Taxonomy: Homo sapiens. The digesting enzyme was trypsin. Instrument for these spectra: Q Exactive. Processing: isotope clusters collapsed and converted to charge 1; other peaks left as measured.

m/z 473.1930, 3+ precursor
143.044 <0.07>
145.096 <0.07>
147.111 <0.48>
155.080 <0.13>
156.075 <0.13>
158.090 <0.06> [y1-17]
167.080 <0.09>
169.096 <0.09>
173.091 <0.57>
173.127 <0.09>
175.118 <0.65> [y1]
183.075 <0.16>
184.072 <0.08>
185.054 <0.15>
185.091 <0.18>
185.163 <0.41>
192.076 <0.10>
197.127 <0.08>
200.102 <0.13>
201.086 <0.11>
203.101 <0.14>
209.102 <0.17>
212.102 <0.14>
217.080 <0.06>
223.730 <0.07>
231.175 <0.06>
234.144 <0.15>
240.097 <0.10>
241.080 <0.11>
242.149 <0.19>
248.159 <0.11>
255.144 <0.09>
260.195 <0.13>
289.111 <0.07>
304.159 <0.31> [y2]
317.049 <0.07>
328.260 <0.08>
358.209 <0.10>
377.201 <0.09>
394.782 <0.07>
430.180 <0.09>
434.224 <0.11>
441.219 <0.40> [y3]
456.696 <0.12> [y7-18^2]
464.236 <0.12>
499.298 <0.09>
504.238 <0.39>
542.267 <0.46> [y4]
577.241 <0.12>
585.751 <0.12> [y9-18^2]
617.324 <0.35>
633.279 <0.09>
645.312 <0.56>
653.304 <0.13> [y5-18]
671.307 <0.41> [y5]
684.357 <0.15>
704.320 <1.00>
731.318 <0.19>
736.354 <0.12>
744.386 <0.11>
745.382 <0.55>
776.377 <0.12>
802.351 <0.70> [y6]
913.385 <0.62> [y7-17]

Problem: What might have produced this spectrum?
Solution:
  NDEEQMETHER - 0.99

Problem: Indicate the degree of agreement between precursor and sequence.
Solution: Error -0.3 ppm vs. calculated m/z 473.1931.

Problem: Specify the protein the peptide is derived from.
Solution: Zinc finger protein 148 (ZNF148, Q9UQR1), residues 89 to 99.

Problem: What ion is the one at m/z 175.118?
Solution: The ion y1 accounts for m/z 175.118: the last residue (R), charge 1+.

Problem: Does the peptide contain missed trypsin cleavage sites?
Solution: No missed sites.